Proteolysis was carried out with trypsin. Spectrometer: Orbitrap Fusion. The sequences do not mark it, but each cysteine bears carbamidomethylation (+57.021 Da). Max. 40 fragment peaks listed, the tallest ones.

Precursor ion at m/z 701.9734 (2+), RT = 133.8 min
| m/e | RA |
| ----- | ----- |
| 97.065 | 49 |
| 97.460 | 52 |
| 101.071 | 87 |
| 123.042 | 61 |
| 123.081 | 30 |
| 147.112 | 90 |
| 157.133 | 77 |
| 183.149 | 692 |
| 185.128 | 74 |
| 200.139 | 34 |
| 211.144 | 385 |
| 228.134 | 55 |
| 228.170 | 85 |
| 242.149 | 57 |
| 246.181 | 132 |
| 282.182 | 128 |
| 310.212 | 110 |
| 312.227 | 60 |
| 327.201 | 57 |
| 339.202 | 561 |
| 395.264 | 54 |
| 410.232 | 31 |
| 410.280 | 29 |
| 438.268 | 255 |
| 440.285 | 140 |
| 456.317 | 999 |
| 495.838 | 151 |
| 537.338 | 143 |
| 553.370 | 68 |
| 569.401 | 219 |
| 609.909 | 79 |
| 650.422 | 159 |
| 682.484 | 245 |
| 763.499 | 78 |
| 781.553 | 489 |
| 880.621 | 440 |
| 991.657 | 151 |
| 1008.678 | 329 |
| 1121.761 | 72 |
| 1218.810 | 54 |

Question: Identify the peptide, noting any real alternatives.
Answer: LAPIQVVIIPIVK, near certain

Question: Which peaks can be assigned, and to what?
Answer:
m/z 101.071: imm. Q
m/z 147.112: y1
m/z 157.133: a2
m/z 183.149: int(PI-CO)
m/z 185.128: b2
m/z 200.139: int(QV-CO)
m/z 211.144: int(PI)
m/z 228.134: int(QV)
m/z 228.170: y2-H2O
m/z 242.149: int(IQ)
m/z 246.181: y2
m/z 282.182: b3
m/z 310.212: int(PIV)
m/z 312.227: int(VVI)
m/z 327.201: int(QVV)
m/z 339.202: int(PIQ)
m/z 395.264: b4
m/z 438.268: int(PIQV)
m/z 440.285: int(IQVV)
m/z 456.317: y4
m/z 537.338: int(PIQVV)
m/z 569.401: y5
m/z 609.909: y11++
m/z 650.422: int(PIQVVI)
m/z 682.484: y6
m/z 781.553: y7
m/z 880.621: y8
m/z 991.657: y9-NH3
m/z 1008.678: y9
m/z 1121.761: y10
m/z 1218.810: y11

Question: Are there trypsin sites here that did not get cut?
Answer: No.

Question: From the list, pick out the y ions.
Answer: y1, y2, y4, y5, y6, y7, y8, y9, y10 and y11.